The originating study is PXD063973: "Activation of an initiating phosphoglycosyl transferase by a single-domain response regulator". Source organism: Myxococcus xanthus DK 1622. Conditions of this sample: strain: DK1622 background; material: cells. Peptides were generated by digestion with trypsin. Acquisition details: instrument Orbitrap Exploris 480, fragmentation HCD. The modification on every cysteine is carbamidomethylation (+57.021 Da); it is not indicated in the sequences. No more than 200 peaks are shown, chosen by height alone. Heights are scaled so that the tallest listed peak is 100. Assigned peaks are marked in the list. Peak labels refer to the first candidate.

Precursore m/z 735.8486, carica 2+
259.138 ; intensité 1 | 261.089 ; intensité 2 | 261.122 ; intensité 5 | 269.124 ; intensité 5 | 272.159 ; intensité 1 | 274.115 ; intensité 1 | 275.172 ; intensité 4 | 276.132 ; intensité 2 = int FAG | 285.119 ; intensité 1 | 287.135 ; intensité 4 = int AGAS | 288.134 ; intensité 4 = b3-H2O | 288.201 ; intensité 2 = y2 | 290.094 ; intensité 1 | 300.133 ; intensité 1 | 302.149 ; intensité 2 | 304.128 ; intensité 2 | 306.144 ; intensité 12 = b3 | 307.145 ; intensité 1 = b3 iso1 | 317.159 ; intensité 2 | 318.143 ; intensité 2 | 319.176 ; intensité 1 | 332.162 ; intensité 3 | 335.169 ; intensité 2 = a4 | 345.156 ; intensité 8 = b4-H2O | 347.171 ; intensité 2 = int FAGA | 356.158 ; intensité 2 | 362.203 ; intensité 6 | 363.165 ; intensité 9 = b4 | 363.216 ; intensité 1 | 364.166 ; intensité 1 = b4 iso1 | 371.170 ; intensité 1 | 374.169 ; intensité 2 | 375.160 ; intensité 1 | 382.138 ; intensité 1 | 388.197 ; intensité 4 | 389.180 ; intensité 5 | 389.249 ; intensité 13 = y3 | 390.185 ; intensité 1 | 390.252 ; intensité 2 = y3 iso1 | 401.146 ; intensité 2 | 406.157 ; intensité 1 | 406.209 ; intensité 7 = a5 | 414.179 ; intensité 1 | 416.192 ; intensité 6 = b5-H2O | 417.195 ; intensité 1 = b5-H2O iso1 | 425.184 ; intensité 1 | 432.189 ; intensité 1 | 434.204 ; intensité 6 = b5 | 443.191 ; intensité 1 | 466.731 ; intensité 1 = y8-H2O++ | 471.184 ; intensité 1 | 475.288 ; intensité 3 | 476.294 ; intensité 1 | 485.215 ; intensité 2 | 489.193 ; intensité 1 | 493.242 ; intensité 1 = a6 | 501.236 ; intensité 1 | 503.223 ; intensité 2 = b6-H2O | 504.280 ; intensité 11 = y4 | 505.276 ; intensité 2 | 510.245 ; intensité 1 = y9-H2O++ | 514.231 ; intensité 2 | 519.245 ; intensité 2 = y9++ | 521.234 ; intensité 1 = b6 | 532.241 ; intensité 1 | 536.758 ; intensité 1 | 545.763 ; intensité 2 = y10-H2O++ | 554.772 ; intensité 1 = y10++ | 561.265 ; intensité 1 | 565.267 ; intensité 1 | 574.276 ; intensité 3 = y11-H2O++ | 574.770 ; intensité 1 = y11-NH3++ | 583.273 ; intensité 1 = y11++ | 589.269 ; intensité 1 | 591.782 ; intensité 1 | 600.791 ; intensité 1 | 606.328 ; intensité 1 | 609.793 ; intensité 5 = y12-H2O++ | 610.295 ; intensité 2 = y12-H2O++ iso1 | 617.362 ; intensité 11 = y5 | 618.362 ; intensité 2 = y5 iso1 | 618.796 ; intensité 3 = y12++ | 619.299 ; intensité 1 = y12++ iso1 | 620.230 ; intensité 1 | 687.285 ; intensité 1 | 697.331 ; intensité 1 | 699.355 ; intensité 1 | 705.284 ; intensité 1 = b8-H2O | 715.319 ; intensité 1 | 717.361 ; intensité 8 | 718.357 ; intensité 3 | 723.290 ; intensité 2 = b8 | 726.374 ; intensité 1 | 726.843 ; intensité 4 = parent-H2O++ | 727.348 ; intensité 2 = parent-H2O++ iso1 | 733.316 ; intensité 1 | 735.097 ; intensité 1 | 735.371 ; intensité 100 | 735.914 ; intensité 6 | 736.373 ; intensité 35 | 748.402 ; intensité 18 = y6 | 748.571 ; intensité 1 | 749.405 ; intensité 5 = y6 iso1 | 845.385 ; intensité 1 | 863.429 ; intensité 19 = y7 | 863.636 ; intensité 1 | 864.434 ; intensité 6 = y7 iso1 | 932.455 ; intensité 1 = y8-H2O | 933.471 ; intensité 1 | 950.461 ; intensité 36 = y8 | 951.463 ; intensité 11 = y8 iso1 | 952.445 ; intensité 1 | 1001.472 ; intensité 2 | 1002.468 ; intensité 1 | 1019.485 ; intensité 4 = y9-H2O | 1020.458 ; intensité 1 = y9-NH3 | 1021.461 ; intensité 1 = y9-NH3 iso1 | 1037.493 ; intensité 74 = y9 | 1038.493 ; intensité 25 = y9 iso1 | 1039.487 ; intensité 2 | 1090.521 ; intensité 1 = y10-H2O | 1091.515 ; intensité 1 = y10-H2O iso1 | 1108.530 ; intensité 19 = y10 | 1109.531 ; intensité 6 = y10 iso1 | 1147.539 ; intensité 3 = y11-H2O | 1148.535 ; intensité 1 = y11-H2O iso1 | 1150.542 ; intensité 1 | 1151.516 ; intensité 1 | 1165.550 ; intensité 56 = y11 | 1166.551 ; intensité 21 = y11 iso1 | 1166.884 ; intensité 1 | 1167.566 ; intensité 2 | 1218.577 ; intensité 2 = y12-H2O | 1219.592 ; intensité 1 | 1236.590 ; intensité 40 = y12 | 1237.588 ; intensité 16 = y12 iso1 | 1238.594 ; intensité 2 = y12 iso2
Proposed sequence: SFAGASSDMLDTIR
Conf.: near certain, 99%
Mass error: +0.4 ppm | Backbone bonds with an ion: 11 of 13 | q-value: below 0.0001 | Protein's organism: Myxococcus xanthus | Stretches of unproven order: S1-F2, I13-R14